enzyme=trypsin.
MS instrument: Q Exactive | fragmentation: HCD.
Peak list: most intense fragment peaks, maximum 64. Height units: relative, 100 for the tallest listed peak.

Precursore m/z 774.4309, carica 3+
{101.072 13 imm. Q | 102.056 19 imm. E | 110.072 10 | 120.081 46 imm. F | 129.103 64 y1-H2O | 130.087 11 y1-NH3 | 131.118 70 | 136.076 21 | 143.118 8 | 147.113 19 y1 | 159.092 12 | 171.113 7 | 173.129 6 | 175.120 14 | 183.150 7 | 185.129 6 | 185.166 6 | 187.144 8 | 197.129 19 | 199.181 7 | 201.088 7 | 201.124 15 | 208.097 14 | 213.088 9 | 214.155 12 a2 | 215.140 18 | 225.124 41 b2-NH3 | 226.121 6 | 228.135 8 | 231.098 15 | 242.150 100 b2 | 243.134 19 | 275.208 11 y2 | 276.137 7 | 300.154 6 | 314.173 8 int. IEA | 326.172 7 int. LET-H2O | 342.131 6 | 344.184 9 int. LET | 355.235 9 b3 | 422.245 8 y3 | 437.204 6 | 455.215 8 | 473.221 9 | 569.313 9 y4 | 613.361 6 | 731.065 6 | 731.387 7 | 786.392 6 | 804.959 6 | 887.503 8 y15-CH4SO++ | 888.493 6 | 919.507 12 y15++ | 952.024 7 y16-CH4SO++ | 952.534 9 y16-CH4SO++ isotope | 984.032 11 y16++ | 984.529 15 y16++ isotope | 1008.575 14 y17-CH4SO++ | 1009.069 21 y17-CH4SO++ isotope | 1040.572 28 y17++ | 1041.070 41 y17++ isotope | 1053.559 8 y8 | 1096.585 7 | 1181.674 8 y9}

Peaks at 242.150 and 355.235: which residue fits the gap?
The gap is 113.085, which matches leucine or isoleucine (L/I), residue mass 113.084.

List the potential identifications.
LQLETEIEALKEELLFM(ox)KK
Est. probability: 0.99

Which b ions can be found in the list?
b2 and b3.

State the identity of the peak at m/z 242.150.
The peak at m/z 242.150 is b2: the first 2 residues (LQ), charge 1+.

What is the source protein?
Keratin, type I cytoskeletal 18 (KRT18, P05783, Homo sapiens), residues 197 to 215.

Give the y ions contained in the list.
y1, y2, y3, y4, y8, y9, y15, y16 and y17.